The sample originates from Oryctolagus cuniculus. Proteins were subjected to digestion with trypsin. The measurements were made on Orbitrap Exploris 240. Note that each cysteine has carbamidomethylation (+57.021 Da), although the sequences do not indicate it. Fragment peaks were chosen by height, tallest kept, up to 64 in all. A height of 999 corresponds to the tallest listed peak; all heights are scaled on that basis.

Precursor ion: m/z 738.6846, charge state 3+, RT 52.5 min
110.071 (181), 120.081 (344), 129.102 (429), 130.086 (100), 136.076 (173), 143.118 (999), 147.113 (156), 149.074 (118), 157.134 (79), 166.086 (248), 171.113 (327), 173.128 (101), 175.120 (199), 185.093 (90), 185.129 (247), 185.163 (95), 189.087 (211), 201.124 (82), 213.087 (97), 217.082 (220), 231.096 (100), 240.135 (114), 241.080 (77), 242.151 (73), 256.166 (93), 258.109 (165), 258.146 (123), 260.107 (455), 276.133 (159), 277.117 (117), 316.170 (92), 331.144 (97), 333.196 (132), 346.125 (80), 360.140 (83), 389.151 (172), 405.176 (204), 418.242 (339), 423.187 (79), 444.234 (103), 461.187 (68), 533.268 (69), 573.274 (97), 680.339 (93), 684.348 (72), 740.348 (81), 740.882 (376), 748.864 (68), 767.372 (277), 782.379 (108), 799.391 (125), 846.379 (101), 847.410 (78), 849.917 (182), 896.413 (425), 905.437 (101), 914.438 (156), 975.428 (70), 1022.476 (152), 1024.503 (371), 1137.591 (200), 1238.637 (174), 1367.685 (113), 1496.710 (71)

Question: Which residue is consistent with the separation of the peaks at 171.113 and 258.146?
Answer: The gap amounts to 87.033; the matching residue is serine (S) at residue mass 87.032.

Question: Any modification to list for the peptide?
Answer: No, none.

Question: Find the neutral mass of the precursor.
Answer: That works out to 2213.032 Da: (m/z − 1.00728) × 3.

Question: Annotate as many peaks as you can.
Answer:
ion	m/z
a2	143.118
y8	896.413
y9	1024.503
F immonium	120.081
y4	418.242
b2	171.113
y7	767.372
int(SE)	217.082
int(SE-CO)	189.087
y10	1137.591
y1	175.120
y15²⁺	849.917
y11	1238.637
y16²⁺	914.438
y18²⁺	1022.476
y14²⁺	799.391
b3	258.146
b3-H2O	240.135
y12	1367.685
int(LS-CO)	173.128
y16-H2O²⁺	905.437
int(ET)	231.096
int(ET-H2O)	213.087
y6	680.339
int(EET)	360.140
int(LS)	201.124
y13-NH3²⁺	740.348
int(SEE)	346.125
y12²⁺	684.348
y13	1496.710
y5	533.268
int(EETT)	461.187
y13²⁺	748.864

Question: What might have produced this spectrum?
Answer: {"GLSEETTEETLKESFDGSVR": "99%"}

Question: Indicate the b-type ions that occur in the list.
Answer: b2 and b3.

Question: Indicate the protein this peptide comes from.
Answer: Nucleolin (NCL, G1TVT0), residues 589 to 608.

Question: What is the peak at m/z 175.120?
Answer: The signal at m/z 175.120 corresponds to y1, namely the last residue (R), charge 1+.

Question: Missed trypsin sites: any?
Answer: Missed after K12; count 1.